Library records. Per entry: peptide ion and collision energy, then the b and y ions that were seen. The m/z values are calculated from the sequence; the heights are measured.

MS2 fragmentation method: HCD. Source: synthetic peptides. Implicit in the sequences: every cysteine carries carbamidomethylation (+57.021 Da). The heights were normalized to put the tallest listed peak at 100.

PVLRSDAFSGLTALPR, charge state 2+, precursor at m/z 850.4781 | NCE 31
175.119; 53 y1,
197.128; 24 b2,
272.172; 46 y2,
310.213; 16 b3,
456.293; 15 y4,
466.314; 17 b4,
515.769; 23 b10 2+,
622.835; 22 b12 2+,
668.373; 84 b6,
1030.532; 17 b10,
1032.584; 100 y10,
1234.643; 55 y12,
1315.700; 26 b13,
1428.785; 33 b14

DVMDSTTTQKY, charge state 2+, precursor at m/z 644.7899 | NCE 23
182.081; 16 y1,
215.103; 80 b2,
310.176; 25 y2,
346.143; 16 b3,
438.235; 7 y3,
461.170; 14 b4,
537.742; 67 y9 2+,
539.282; 16 y4,
548.202; 7 b5,
554.253; 7 b10 2+,
587.276; 3 y10 2+,
640.330; 18 y5,
649.250; 4 b6,
741.378; 17 y6,
750.297; 2 b7,
828.410; 38 y7,
851.345; 2 b8,
943.437; 83 y8,
979.404; 6 b9,
1074.477; 100 y9,
1107.499; 5 b10

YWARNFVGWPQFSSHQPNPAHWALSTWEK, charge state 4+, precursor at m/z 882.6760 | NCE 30
147.113; 38 y1,
276.155; 12 y2,
462.235; 20 y3,
563.282; 15 y4,
577.288; 38 b4,
579.291; 32 y9 2+,
601.297; 10 y15 3+,
650.314; 30 y5,
663.336; 18 y11 2+,
703.344; 10 b11 2+,
720.357; 9 y12 2+,
763.398; 24 y6,
768.883; 11 y13 2+,
783.378; 22 y20 3+,
820.394; 12 b13 2+,
834.436; 64 y7,
838.399; 22 b6,
901.442; 12 y15 2+,
932.439; 10 b15 2+,
937.468; 43 b7,
944.958; 12 y16 2+,
988.474; 22 y17 2+,
994.489; 95 b8,
996.469; 51 b16 2+,
1020.515; 63 y8,
1102.016; 21 b18 2+,
1157.574; 34 y9,
1174.564; 26 y20 2+,
1180.569; 100 b9,
1186.061; 12 b20 2+,
1228.611; 13 y10,
1325.664; 15 y11,
1536.759; 23 y13

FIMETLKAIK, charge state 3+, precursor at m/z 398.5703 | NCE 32
147.113; 80 y1,
260.197; 19 y2,
261.160; 18 b2,
331.234; 43 y3,
459.329; 37 y4,
467.276; 45 y8 2+,
572.413; 27 y5,
673.461; 100 y6,
802.503; 97 y7,
933.544; 31 y8

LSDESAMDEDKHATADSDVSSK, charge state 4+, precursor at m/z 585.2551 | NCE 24
147.113; 2 y1,
201.123; 16 b2,
234.145; 1 y2,
316.150; 1 b3,
321.177; 2 y3,
420.245; 5 y4,
445.193; 1 b4,
454.216; 1 y13 3+,
490.730; 1 y10 2+,
510.884; 2 b14 3+,
532.225; 1 b5,
535.272; 1 y5,
535.573; 2 y15 3+,
559.260; 2 y11 2+,
572.905; 1 b16 3+,
602.932; 1 y17 3+,
603.262; 3 b6,
622.304; 3 y6,
631.943; 9 y18 3+,
674.957; 11 y19 3+,
713.299; 64 y20 3+,
715.299; 1 b13 2+,
737.331; 8 y7,
742.310; 100 y21 3+,
745.342; 3 y14 2+,
802.855; 11 y15 2+,
808.368; 4 y8,
868.376; 7 y16 2+,
903.894; 4 y17 2+,
909.416; 4 y9,
947.410; 5 y18 2+,
980.453; 2 y10

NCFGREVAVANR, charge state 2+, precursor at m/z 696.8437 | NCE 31
175.119; 100 y1,
275.081; 73 b2,
289.162; 10 y2,
360.199; 39 y3,
422.149; 13 b3,
432.195; 5 b7 2+,
457.762; 3 y8 2+,
459.267; 21 y4,
467.714; 17 b8 2+,
479.171; 3 b4,
486.273; 9 y9 2+,
517.248; 7 b9 2+,
530.305; 41 y5,
552.766; 4 b10 2+,
559.807; 25 y10 2+,
629.373; 39 y6,
635.272; 15 b5,
639.822; 12 y11 2+,
758.416; 42 y7,
764.314; 20 b6,
863.383; 15 b7,
1033.488; 38 b9,
1104.526; 26 b10,
1218.568; 37 b11

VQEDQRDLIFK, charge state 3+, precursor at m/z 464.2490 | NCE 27
147.113; 12 y1,
228.134; 19 b2,
294.181; 20 y2,
357.177; 1 b3,
396.242; 1 y6 2+,
407.265; 2 y3,
460.272; 51 y7 2+,
472.204; 4 b4,
492.741; 1 b8 2+,
517.785; 10 y8 2+,
520.349; 4 y4,
549.283; 1 b9 2+,
582.306; 98 y9 2+,
635.376; 1 y5,
646.336; 100 y10 2+,
919.536; 1 y7,
984.474; 2 b8,
1034.563; 1 y8,
1097.559; 1 b9

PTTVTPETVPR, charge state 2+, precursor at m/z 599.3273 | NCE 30
199.108; 23 b2,
272.172; 7 y2,
300.155; 16 b3,
349.695; 7 y6 2+,
399.224; 10 b4,
400.219; 6 y7 2+,
472.288; 9 y4,
500.271; 9 b5,
500.277; 9 y9 2+,
601.330; 4 y5,
698.383; 100 y6,
799.431; 68 y7,
898.499; 28 y8,
999.547; 56 y9,
1100.595; 26 y10

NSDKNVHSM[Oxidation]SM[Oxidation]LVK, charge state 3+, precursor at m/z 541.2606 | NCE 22
147.113; 67 y1,
202.082; 38 b2,
398.191; 90 b7 2+,
482.733; 18 y8 2+,
589.289; 20 y10 2+,
632.258; 23 b11 2+,
653.336; 50 y11 2+,
688.800; 90 b12 2+,
710.850; 84 y12 2+,
738.334; 100 b13 2+,
754.366; 22 y13 2+,
827.400; 66 y7

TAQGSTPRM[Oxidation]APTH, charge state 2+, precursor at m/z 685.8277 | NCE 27
156.077; 69 y1,
173.092; 13 b2,
257.124; 4 y2,
301.151; 5 b3,
354.177; 38 y3,
358.172; 7 b4,
507.245; 4 y9 2+,
535.756; 16 y10 2+,
546.252; 4 b6,
557.769; 4 b11 2+,
599.785; 100 y11 2+,
635.304; 18 y12 2+,
825.404; 46 y7,
926.451; 12 y8,
1013.483; 11 y9,
1017.478; 22 b10,
1070.505; 39 y10,
1198.563; 13 y11,
1215.579; 37 b12

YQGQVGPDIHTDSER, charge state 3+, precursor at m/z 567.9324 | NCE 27
175.119; 4 y1,
292.129; 39 b2,
349.151; 5 b3,
372.667; 7 y6 2+,
391.194; 5 y3,
429.209; 14 y7 2+,
477.209; 4 b4,
486.723; 2 y8 2+,
506.221; 2 y4,
535.249; 19 y9 2+,
548.265; 2 b10 2+,
563.760; 65 y10 2+,
576.278; 2 b5,
607.268; 14 y5,
613.294; 42 y11 2+,
677.323; 1 y12 2+,
705.834; 100 y13 2+,
744.327; 12 y6,
769.863; 7 y14 2+,
857.411; 5 y7,
1069.491; 8 y9,
1126.512; 13 y10,
1225.581; 2 y11

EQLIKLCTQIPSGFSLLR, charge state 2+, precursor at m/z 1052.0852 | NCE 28
175.119; 11 y1,
258.108; 14 b2,
288.203; 2 y2,
371.193; 34 b3,
484.277; 15 b4,
488.319; 3 y4,
612.372; 2 b5,
692.409; 2 y6,
725.456; 23 b6,
779.441; 1 y7,
810.451; 28 y14 2+,
866.993; 14 y15 2+,
876.494; 100 y8,
885.486; 10 b7,
923.535; 13 y16 2+,
986.534; 7 b8,
987.564; 6 y17 2+,
989.578; 17 y9,
1114.593; 5 b9,
1117.636; 12 y10,
1218.684; 18 y11,
1227.677; 22 b10,
1378.715; 30 y12,
1491.799; 25 y13,
1619.894; 11 y14

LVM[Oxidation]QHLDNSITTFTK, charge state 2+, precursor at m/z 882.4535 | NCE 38
147.113; 60 y1,
213.160; 57 b2,
248.160; 100 y2,
360.195; 28 b3,
395.229; 56 y3,
484.237; 8 b8 2+,
488.254; 9 b4,
496.277; 36 y4,
513.759; 5 y9 2+,
527.753; 12 b9 2+,
597.324; 62 y5,
625.313; 19 b5,
638.830; 13 y11 2+,
710.408; 11 y6,
738.397; 9 b6,
797.440; 9 y7,
853.424; 11 b7,
911.483; 13 y8,
967.467; 11 b8,
1026.510; 30 y9,
1054.499; 21 b9,
1139.594; 22 y10,
1276.653; 13 y11